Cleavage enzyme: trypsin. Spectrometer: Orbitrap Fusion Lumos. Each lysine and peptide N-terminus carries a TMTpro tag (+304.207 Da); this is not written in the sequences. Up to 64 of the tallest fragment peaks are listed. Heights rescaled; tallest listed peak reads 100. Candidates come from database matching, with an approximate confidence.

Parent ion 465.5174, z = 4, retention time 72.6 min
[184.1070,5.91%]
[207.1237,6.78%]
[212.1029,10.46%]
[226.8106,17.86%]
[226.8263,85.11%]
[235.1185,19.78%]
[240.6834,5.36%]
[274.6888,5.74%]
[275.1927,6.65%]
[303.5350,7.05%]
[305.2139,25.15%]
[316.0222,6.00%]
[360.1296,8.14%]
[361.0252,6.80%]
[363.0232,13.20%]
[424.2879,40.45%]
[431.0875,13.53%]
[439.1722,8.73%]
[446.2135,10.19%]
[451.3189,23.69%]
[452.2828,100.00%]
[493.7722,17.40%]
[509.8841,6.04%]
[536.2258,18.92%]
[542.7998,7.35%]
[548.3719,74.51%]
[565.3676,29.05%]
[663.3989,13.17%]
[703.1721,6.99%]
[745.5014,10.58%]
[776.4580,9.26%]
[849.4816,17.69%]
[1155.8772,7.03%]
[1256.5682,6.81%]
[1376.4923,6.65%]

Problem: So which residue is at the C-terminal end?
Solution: Lysine (K)

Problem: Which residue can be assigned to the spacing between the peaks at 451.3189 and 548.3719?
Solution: The gap amounts to 97.0530; the matching residue is proline (P) at residue mass 97.0528.

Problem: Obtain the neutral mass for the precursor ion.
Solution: 1858.040 Da, i.e. (m/z − 1.00728) × 4.

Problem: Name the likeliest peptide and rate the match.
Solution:
1. FLPNPHWDPK (confidence 0.99)

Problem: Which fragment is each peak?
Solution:
452.2828,b1
548.3719,y2
424.2879,a1
565.3676,b2
305.2139,whole tag
451.3189,y1
235.1185,internal-PH
536.2258,internal-PHWD
849.4816,y4
493.7722,y5^2
663.3989,y3
212.1029,internal-PN
446.2135,internal-PNPH
776.4580,b4
439.1722,internal-HWD
207.1237,internal-PH-CO
184.1070,internal-PN-CO
274.6888,y2^2

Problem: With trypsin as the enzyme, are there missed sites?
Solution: None were missed.

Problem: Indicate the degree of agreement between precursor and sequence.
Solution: Against the calculated m/z of 465.5169, the error is +1.0 ppm.